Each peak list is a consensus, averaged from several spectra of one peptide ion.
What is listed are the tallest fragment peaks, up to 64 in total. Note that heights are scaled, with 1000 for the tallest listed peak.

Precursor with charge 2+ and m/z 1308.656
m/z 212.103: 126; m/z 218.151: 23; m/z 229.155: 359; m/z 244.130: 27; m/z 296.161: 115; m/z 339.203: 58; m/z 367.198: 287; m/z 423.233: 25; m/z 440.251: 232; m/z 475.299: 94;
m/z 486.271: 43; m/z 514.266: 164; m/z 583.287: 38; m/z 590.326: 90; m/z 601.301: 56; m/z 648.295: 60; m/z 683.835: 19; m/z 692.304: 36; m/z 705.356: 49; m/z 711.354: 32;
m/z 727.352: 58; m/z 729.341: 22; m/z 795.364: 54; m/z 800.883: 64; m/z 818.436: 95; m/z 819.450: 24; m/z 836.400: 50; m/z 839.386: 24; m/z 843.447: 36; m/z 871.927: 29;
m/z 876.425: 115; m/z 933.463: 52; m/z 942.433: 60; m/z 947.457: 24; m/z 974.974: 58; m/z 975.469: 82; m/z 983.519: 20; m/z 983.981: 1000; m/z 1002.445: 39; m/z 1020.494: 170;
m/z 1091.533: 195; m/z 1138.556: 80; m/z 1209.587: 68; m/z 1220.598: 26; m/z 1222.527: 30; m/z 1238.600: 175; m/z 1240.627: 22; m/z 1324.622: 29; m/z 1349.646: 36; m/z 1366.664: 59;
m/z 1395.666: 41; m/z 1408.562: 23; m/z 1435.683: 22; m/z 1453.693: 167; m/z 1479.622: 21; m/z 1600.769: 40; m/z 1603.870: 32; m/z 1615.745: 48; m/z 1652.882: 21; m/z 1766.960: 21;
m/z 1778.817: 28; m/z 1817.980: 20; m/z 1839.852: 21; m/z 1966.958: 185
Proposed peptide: LAQYRELAAFSQFASDLDDATRK [high]
Modified residues: none | Chemical formula: C115H178N32O38 | Calculated mass: 2615.2980 Da | Protein match: ATP synthase subunit alpha (atpA, P0ABB0) | Taxon: Escherichia coli
What each peak is: 475.299 -> y4, 590.326 -> y5, 705.356 -> y6, 818.436 -> y7, 933.463 -> y8, 1020.494 -> y9, 1091.533 -> y10, 1238.600 -> y11, 1366.664 -> y12, 683.835 -> y12^2, 1453.693 -> y13, 727.352 -> y13^2, 1600.769 -> y14, 800.883 -> y14^2, 836.400 -> y15^2, 871.927 -> y16^2, 1220.598 -> y11-H2O, 1349.646 -> y12-NH3, 1435.683 -> y13-H2O, 1966.958 -> y18-H2O, 983.981 -> y18-H2O^2, 296.161 -> b3-NH3, 819.450 -> y7+i

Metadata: The sample originates from Escherichia coli. Precursors were fragmented using HCD.